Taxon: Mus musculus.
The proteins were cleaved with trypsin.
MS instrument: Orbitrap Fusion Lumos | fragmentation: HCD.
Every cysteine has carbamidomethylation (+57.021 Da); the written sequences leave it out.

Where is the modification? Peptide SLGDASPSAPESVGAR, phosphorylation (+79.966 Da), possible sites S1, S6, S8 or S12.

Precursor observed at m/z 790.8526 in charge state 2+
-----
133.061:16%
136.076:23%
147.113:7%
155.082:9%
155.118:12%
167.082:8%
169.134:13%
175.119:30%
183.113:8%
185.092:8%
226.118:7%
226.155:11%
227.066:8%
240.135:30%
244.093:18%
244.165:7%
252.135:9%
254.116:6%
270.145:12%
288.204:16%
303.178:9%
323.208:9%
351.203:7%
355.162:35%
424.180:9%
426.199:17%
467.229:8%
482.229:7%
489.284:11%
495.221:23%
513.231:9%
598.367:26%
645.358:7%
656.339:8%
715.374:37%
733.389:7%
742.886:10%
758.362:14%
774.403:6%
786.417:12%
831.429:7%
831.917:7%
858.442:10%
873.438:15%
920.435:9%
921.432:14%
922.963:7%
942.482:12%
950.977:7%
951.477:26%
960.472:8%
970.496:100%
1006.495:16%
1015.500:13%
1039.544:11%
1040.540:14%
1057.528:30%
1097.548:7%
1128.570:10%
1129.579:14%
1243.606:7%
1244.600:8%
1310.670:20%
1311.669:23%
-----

S1 accounts for y11 at 1057.528, y12 at 1128.570 and y13 at 1243.606, which S6 cannot do. Ion evidence (y9 at 873.438, y10 at 970.496 and y11 at 1057.528) fits S1, not S8. Putting the modification on S1 matches y7 at 715.374, y10 at 970.496 and y11 at 1057.528; putting it on S12 does not. S[+79.9663]LGDASPSAPESVGAR, modified at S1.

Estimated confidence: confident
Fragment assignments: y1 at 175.119; b2-H3PO4 at 183.113; b3-H3PO4 at 240.135; int GDA at 244.093; y3 at 303.178; b4-H3PO4 at 355.162; b5-H3PO4 at 426.199; int PSAPE at 482.229; y5 at 489.284; b6-H3PO4 at 513.231; y7 at 715.374; y8 at 786.417; y9 at 873.438; y10 at 970.496; y11 at 1057.528; y12 at 1128.570; y13 at 1243.606; y13 13C at 1244.600